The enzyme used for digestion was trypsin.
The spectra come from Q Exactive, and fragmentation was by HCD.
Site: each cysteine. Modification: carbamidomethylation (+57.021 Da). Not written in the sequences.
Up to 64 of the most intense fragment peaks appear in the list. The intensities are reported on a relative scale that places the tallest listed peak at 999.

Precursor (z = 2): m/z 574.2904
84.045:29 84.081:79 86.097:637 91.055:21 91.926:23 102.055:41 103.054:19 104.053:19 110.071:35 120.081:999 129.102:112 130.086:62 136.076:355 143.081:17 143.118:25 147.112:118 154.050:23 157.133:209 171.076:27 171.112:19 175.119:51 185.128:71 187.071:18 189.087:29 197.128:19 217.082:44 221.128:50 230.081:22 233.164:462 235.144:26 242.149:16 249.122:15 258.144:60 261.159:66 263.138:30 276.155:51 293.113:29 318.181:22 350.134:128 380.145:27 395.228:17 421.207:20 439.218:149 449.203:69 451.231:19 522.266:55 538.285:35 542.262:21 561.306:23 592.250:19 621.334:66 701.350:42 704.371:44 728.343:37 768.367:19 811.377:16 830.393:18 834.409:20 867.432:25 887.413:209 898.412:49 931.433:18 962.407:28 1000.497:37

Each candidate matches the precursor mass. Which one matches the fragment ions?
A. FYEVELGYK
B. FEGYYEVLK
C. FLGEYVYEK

C.

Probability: 90%
Peak labels: [(84.045, "immonium E-H2O"), (84.081, "immonium K-NH3"), (86.097, "immonium L/I"), (102.055, "immonium E"), (120.081, "immonium F"), (129.102, "y1-H2O"), (130.086, "y1-NH3"), (136.076, "immonium Y"), (143.118, "int(LG-CO)"), (147.112, "y1"), (171.112, "int(LG)"), (187.071, "int(GE)"), (233.164, "a2"), (235.144, "int(YV-CO)"), (258.144, "y2-H2O"), (261.159, "b2"), (263.138, "int(YV)"), (276.155, "y2"), (293.113, "int(EY)"), (318.181, "b3"), (350.134, "int(GEY)"), (421.207, "y3-H2O"), (439.218, "y3"), (449.203, "int(GEYV)"), (538.285, "y4"), (701.350, "y5"), (830.393, "y6"), (887.413, "y7"), (1000.497, "y8")]
Likely also present: ALSM(ox)WM(ox)TFK, 2+, precursor 573.77. Ions: b2 185.128, y3 395.228, y4 542.262, y5 728.343, y7 962.407